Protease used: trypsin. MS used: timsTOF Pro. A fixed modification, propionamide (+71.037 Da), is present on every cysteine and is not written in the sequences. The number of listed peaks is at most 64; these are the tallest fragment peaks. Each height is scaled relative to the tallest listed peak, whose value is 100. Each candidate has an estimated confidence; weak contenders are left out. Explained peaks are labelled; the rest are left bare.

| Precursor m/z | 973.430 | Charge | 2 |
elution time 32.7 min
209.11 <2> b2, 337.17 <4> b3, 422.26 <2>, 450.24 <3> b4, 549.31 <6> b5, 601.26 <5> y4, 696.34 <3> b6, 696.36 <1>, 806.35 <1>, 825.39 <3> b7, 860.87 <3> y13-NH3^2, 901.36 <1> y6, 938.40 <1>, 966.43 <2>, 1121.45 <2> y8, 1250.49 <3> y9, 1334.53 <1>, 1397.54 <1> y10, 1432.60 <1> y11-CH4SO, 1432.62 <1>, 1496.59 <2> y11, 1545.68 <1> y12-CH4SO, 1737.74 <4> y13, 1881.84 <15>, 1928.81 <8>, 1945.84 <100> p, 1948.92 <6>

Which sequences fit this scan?
AHQLVM(ox)EGYNWCHDR
How sure: 99%

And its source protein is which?
Serine/threonine-protein phosphatase 2A catalytic subunit alpha isoform (PPP2CA, P67775), residues 240 to 254; number of other genes with the same peptide: 1.

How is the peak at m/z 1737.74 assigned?
Identity of m/z 1737.74: y13 - the last 13 residues (QLVMEGYNWCHDR), charge 1+.

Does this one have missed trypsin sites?
Zero missed sites.

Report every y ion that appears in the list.
y4, y6, y8, y9, y10, y11 and y13.